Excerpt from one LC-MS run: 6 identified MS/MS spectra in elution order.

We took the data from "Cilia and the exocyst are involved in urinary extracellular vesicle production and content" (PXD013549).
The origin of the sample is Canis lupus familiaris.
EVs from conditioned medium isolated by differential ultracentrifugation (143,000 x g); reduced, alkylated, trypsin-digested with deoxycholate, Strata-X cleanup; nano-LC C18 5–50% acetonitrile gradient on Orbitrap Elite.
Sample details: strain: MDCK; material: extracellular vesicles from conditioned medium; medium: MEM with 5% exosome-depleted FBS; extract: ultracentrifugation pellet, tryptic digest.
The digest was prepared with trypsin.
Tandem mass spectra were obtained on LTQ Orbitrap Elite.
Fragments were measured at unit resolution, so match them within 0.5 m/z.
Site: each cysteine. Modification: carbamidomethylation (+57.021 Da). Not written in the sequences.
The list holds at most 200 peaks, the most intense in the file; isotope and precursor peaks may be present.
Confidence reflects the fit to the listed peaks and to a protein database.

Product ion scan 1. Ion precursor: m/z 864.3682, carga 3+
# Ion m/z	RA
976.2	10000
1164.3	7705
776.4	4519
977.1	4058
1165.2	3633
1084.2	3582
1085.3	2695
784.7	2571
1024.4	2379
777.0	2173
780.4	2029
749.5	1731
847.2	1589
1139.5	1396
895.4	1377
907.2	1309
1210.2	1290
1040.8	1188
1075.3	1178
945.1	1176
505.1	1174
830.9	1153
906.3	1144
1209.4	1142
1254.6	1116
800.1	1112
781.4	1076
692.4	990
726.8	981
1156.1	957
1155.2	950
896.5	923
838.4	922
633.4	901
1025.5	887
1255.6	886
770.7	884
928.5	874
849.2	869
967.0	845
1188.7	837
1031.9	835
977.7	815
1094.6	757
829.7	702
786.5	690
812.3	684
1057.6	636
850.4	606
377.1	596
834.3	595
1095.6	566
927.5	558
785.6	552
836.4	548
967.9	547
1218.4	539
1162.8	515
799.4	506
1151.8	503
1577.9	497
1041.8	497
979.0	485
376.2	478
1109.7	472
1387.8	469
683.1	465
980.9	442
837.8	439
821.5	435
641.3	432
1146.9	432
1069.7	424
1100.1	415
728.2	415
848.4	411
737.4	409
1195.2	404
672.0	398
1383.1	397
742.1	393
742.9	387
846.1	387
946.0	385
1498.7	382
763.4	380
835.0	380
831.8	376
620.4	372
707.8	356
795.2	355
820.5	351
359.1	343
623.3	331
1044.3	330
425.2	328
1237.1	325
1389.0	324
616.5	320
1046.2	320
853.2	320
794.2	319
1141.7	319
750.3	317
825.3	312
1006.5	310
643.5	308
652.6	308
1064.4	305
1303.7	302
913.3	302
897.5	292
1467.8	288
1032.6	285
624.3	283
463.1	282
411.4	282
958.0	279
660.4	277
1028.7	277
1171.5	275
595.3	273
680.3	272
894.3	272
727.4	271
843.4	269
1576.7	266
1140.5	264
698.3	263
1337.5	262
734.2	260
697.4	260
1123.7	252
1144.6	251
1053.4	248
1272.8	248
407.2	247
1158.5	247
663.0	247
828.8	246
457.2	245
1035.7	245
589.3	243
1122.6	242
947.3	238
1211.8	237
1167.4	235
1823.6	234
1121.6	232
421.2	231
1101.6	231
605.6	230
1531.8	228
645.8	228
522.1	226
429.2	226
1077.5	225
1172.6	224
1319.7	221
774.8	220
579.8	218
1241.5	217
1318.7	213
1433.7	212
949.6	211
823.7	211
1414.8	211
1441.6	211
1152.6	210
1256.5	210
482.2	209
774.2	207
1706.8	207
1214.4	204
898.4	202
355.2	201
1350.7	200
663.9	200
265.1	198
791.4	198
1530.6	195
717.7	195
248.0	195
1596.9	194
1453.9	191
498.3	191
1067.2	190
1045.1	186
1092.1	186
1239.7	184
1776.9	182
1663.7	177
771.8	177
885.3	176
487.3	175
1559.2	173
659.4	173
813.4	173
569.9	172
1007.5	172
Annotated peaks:
* 265.1 = b2
* 376.2 = y3
* 425.2 = b3
* 505.1 = y4
* 633.4 = y5
* 641.3 = b5
* 726.8 = b12(2+)
* 749.5 = y12(2+)
* 776.4 = y19(3+)
* 780.4 = y6
* 781.4 = y6 M+1
* 784.7 = b13(2+)
* 830.9 = y20(3+)
* 849.2 = b7-H2O or b14(2+)
* 895.4 = y7
* 896.5 = y7 M+1
* 906.3 = b15(2+)
* 967.0 = y16-H2O(2+)
* 976.2 = y16(2+)
* 1006.5 = y8-H2O
* 1007.5 = y8-H2O M+1
* 1024.4 = y8
* 1025.5 = y8 M+1
* 1040.8 = y17(2+)
* 1077.5 = b9-NH3
* 1084.2 = y18(2+)
* 1094.6 = b9
* 1095.6 = b9 M+1
* 1139.5 = y9
* 1140.5 = y9 M+1
* 1155.2 = y19-H2O(2+)
* 1164.3 = y19(2+)
* 1209.4 = b20(2+) or b10
* 1254.6 = y10
* 1255.6 = y10 M+1
Proposed peptide: TYCSEPEKVDKDDEDFQESNR
Conf.: very strong
Mods: only the fixed ones | Error: +2.4 ppm | Intensity explained: 43% | Precursor neutral mass: 2590.083 Da | Residues whose order the peaks leave open: P6-V9, D10-K11, S19-R21

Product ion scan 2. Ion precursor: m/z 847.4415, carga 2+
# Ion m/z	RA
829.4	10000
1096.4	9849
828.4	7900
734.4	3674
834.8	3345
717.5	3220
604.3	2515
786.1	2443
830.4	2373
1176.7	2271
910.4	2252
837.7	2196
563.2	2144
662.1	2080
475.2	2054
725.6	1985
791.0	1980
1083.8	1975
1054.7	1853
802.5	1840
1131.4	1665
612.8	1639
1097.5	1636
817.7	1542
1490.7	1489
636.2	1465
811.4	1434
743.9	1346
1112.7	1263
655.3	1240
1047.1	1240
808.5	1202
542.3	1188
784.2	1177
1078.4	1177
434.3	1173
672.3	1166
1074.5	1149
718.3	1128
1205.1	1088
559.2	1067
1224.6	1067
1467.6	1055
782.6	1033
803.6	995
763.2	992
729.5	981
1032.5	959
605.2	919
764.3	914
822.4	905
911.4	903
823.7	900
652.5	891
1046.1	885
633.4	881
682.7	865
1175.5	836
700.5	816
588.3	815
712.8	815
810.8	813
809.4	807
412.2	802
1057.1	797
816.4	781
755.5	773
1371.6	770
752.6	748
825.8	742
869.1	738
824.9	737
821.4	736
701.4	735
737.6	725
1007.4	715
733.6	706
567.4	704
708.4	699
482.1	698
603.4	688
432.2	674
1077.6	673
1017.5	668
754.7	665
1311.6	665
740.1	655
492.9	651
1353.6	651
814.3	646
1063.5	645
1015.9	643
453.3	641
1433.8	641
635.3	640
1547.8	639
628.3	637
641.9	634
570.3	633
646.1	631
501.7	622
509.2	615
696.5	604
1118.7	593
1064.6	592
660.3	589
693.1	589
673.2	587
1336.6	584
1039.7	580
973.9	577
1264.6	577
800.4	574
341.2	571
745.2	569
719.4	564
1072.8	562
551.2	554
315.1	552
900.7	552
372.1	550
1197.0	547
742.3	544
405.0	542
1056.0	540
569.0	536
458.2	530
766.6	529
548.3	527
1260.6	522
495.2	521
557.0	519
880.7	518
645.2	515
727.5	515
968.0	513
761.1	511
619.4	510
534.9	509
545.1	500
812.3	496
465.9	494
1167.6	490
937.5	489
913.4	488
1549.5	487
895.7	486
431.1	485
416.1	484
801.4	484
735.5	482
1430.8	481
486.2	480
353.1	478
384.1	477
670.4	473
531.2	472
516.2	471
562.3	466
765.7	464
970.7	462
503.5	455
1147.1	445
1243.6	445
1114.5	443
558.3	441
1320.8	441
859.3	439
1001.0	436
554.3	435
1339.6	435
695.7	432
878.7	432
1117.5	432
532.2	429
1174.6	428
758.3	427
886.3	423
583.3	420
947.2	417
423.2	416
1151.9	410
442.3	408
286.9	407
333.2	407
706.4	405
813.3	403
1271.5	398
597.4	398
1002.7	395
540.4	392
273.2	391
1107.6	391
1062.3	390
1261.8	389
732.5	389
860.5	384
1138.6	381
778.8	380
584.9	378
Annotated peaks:
* 315.1 = y3-H2O
* 333.2 = y3
* 341.2 = b3
* 416.1 = y4-H2O
* 563.2 = y5
* 612.8 = y11(2+)
* 655.3 = b6
* 662.1 = y6
* 734.4 = y13(2+)
* 763.2 = y7
* 784.2 = b7
* 791.0 = y14(2+)
* 910.4 = y8
* 911.4 = y8 M+1
* 913.4 = b8-H2O
* 1032.5 = b9
* 1078.4 = y10-H2O
* 1096.4 = y10
* 1097.5 = y10 M+1
* 1114.5 = b10-NH3
* 1131.4 = b10
* 1224.6 = y11
* 1260.6 = b11
* 1261.8 = b11 M+1
* 1353.6 = y12
* 1467.6 = y13
* 1490.7 = b13
* 1547.8 = b14
Proposed peptide: LLNEKGEFTVETEGK
Conf.: very strong
Mods: none | Error: +6.7 ppm | Intensity explained: 22% | Protein: Glycine--tRNA ligase (GARS1, A0A8C0MSY5) | Precursor neutral mass: 1692.868 Da | Residues whose order the peaks leave open: none

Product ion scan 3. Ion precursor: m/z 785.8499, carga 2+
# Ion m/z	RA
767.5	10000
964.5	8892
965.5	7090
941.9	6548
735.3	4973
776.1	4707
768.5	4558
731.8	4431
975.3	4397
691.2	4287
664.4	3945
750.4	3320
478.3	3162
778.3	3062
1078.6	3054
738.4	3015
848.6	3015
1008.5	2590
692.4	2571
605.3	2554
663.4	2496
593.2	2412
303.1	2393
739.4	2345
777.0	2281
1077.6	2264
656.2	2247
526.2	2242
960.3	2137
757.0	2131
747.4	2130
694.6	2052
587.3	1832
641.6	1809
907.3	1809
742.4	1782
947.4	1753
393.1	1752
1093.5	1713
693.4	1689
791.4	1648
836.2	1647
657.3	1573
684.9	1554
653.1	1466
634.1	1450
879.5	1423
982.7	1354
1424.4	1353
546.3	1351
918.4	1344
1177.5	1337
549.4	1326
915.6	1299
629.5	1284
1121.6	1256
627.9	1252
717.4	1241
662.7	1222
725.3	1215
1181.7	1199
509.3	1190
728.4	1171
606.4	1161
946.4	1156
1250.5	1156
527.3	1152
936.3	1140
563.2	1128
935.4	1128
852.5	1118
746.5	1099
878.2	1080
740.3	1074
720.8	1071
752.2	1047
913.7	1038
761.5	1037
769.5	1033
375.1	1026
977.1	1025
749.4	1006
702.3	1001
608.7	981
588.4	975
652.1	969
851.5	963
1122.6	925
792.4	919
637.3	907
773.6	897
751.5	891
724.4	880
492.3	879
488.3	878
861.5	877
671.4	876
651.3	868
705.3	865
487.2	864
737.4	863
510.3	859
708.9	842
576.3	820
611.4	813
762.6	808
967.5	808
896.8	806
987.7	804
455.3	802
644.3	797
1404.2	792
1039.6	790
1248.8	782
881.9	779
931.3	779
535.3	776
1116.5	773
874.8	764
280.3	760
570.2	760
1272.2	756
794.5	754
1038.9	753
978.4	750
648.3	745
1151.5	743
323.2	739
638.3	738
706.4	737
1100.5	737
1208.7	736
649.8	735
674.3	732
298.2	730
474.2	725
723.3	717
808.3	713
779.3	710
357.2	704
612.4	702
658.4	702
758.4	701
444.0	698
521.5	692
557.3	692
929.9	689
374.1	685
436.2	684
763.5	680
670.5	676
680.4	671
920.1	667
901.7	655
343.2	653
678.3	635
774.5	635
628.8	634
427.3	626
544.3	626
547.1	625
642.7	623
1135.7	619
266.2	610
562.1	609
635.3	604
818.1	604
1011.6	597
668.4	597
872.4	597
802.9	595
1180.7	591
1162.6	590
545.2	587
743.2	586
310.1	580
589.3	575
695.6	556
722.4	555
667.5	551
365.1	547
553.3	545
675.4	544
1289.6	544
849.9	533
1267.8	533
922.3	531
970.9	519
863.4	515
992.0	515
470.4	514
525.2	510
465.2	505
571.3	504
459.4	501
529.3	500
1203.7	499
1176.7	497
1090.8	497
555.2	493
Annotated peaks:
* 310.1 = y2
* 478.3 = y4
* 535.3 = a5
* 563.2 = b5
* 576.3 = y5-NH3
* 593.2 = y5
* 664.4 = y6
* 684.9 = y12(2+)
* 705.3 = b6-H2O
* 717.4 = y7-H2O
* 723.3 = b6
* 735.3 = y7
* 742.4 = y13(2+)
* 848.6 = y8
* 907.3 = b8
* 978.4 = b9
* 1008.5 = y9
* 1093.5 = b10
* 1121.6 = y10
* 1122.6 = y10 M+1
* 1208.7 = y11
Proposed peptide: SDCSLCLAADPAYK
Conf.: strong
Mods: only the fixed ones | Error: +3.1 ppm | Intensity explained: 14% | Protein: Plexin-B2 (PLXNB2, A0A8C0SRY6) | Precursor neutral mass: 1569.685 Da | Residues whose order the peaks leave open: P11-A12, Y13-K14

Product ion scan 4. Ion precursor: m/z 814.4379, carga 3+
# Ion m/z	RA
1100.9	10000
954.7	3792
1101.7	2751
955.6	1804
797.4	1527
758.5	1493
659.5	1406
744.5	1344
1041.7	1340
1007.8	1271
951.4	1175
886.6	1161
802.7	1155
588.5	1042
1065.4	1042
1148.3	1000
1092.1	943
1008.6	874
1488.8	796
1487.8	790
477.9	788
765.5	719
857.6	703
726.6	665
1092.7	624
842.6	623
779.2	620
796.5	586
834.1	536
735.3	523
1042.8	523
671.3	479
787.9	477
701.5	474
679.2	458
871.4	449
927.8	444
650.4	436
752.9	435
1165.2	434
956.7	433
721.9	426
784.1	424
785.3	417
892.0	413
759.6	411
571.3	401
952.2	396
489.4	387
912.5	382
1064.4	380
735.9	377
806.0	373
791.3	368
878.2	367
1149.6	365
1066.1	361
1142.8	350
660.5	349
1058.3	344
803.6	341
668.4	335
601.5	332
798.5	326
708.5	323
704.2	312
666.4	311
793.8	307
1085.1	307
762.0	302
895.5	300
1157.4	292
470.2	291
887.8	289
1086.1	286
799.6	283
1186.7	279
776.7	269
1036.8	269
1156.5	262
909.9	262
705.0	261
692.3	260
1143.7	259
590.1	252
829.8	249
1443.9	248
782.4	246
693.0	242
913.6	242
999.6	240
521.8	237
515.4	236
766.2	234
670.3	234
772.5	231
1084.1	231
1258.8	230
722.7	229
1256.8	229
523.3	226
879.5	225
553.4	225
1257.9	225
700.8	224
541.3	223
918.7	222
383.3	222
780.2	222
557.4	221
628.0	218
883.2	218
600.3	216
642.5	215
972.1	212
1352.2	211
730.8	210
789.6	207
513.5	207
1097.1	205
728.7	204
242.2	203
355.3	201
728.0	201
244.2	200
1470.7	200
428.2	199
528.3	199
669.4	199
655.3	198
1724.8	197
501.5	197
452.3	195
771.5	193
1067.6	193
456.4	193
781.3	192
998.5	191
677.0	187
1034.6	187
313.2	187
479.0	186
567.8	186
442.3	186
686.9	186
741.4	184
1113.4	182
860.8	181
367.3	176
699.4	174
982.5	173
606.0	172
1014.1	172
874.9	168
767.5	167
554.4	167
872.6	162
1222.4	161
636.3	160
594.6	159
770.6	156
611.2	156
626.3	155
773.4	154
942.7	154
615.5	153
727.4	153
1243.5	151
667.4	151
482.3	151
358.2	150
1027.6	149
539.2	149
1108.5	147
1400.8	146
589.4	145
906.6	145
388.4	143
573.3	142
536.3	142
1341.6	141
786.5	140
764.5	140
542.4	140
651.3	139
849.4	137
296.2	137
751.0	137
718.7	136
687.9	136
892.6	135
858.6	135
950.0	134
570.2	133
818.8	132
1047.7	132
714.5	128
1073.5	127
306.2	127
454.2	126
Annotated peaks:
* 242.2 = b2
* 523.3 = b5-H2O
* 541.3 = b5
* 588.5 = y5
* 589.4 = y5 M+1
* 650.4 = b12(2+)
* 659.5 = y6
* 660.5 = y6 M+1
* 670.3 = b6
* 744.5 = b14(2+)
* 758.5 = y7
* 759.6 = y7 M+1
* 765.5 = y15(2+)
* 857.6 = y8
* 858.6 = y8 M+1
* 886.6 = y17(2+)
* 892.0 = b17(2+)
* 895.5 = b8-NH3
* 912.5 = b8
* 913.6 = b8 M+1
* 951.4 = y18(2+)
* 954.7 = y9
* 955.6 = y9 M+1
* 1007.8 = y19(2+)
* 1041.7 = y10
* 1042.8 = y10 M+1
* 1065.4 = y20(2+)
* 1084.1 = b21(2+)
* 1100.9 = y21(2+)
* 1142.8 = y11
* 1143.7 = y11 M+1
* 1148.3 = b22(2+)
* 1487.8 = b14
* 1488.8 = b14 M+1
Proposed peptide: LQADIENQSGKDTSPVVASLLQK
Conf.: very strong
Mods: none | Error: +4.5 ppm | Intensity explained: 43% | Protein: Arrestin domain-containing protein 1 (ARRDC1, A0A8C0RDZ2) | Precursor neutral mass: 2440.292 Da | Residues whose order the peaks leave open: L1-Q2, N7-Q8, S9-D12, S19-L21

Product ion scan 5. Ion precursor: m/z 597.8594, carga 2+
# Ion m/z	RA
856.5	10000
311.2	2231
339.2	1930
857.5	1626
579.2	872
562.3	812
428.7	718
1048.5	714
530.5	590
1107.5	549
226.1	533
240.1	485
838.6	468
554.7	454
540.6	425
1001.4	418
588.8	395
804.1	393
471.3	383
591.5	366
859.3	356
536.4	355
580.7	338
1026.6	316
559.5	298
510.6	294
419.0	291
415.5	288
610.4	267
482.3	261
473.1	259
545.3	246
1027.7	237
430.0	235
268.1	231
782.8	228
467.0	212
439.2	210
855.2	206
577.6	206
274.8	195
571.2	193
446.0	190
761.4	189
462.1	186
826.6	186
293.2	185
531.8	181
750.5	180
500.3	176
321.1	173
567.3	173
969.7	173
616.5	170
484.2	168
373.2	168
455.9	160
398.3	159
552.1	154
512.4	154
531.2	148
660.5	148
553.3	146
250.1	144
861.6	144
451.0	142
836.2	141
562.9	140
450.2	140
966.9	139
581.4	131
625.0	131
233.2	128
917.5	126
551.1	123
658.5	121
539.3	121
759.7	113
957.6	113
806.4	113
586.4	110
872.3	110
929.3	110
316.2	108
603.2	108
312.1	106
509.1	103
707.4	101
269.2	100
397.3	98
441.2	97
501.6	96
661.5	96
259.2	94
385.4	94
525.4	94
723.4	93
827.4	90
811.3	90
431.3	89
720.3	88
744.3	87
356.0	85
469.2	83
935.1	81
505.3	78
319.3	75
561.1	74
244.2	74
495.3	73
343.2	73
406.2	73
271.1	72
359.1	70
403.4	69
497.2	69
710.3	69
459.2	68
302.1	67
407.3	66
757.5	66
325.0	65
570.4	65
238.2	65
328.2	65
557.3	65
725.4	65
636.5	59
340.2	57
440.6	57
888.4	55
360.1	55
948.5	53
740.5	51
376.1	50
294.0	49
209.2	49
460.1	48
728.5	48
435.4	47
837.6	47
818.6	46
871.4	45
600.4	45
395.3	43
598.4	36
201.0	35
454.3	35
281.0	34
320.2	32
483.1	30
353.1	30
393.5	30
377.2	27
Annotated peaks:
* 226.1 = b3
* 311.2 = a4
* 339.2 = b4
* 428.7 = y8(2+)
* 471.3 = y4-NH3
* 562.3 = y11(2+)
* 588.8 = precursor-H2O(2+)
* 856.5 = y8
* 857.5 = y8 M+1
* 1026.6 = y10
* 1027.7 = y10 M+1
* 1048.5 = b11
Proposed peptide: APGIPTGLEVLK
Conf.: very strong
Mods: none | Error: +1.9 ppm | Intensity explained: 49% | Protein: Sulfotransferase 1A1 (SULT1A1, Q29476) | Precursor neutral mass: 1193.704 Da | Residues whose order the peaks leave open: P5-L11

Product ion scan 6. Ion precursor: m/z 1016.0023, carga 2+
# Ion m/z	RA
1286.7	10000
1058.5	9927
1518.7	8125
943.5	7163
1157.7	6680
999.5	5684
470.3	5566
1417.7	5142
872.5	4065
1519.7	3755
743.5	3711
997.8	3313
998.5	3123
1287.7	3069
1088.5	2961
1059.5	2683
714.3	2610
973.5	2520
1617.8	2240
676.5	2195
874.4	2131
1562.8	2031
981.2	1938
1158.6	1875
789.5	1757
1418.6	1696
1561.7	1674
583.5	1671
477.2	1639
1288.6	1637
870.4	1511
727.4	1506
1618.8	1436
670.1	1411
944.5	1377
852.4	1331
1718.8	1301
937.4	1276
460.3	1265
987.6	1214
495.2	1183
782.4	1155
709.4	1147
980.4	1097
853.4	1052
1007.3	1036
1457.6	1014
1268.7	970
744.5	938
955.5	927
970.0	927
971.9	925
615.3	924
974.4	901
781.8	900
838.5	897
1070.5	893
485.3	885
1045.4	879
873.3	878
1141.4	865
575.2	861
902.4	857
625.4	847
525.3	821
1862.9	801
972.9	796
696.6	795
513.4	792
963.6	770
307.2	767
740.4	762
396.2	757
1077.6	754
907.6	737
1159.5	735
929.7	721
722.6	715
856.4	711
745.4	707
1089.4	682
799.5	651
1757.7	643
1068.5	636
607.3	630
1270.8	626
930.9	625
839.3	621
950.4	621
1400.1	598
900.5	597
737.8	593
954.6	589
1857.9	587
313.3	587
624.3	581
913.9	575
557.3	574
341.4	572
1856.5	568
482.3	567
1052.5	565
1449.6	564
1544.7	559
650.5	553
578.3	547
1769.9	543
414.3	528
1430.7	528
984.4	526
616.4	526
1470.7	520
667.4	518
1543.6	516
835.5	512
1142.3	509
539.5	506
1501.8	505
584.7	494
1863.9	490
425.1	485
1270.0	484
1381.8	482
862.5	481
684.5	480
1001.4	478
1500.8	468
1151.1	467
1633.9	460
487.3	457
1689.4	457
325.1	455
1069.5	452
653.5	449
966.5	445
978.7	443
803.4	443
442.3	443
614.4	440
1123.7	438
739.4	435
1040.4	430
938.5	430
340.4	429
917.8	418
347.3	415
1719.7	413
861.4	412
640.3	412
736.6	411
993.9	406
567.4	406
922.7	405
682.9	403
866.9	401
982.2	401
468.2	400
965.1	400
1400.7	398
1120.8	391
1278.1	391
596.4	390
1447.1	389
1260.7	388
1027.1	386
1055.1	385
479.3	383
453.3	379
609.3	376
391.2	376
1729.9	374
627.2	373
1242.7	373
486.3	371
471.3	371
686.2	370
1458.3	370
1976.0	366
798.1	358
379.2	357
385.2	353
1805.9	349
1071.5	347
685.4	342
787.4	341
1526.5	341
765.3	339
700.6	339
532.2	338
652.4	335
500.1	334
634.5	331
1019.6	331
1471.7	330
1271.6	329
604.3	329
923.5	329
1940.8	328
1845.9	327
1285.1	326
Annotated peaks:
* 313.3 = b4
* 396.2 = b5-H2O
* 453.3 = y4-NH3
* 470.3 = y4
* 471.3 = y4 M+1
* 485.3 = a6
* 495.2 = b6-H2O
* 513.4 = b6
* 583.5 = y5
* 584.7 = y5 M+1
* 596.4 = b7-H2O
* 614.4 = b7
* 709.4 = y12(2+)
* 727.4 = b8-H2O
* 743.5 = y6
* 744.5 = y6 M+1
* 856.4 = b9-H2O
* 872.5 = y7
* 874.4 = b9
* 943.5 = y8
* 944.5 = y8 M+1
* 955.5 = b10-H2O
* 973.5 = b10
* 974.4 = b10 M+1
* 1007.3 = precursor-H2O(2+)
* 1058.5 = y9
* 1059.5 = y9 M+1
* 1070.5 = b11-H2O
* 1071.5 = b11-H2O M+1
* 1088.5 = b11
* 1089.4 = b11 M+1
* 1141.4 = b12-H2O
* 1142.3 = b12-H2O M+1
* 1157.7 = y10
* 1158.6 = y10 M+1
* 1159.5 = b12
* 1268.7 = y11-H2O
* 1286.7 = y11
* 1287.7 = y11 M+1
* 1288.6 = b13
* 1400.7 = y12-NH3
* 1417.7 = y12
* 1418.6 = y12 M+1
* 1500.8 = y13-H2O
* 1518.7 = y13
* 1519.7 = y13 M+1
* 1561.7 = b15
* 1562.8 = b15 M+1
* 1617.8 = y14
* 1618.8 = y14 M+1
* 1718.8 = y15
* 1719.7 = y15 M+1
* 1805.9 = y16
* 1845.9 = y17-NH3
* 1862.9 = y17
* 1863.9 = y17 M+1
Proposed peptide: APGSTVTMEVDAECLPVVR
Conf.: very strong
Mods: only the fixed ones | Error: +4.3 ppm | Intensity explained: 54% | Protein: Galectin-3-binding protein (CANT1, A0A8C0RWJ2) | Precursor neutral mass: 2029.990 Da | Residues whose order the peaks leave open: A1-P2, P16-R19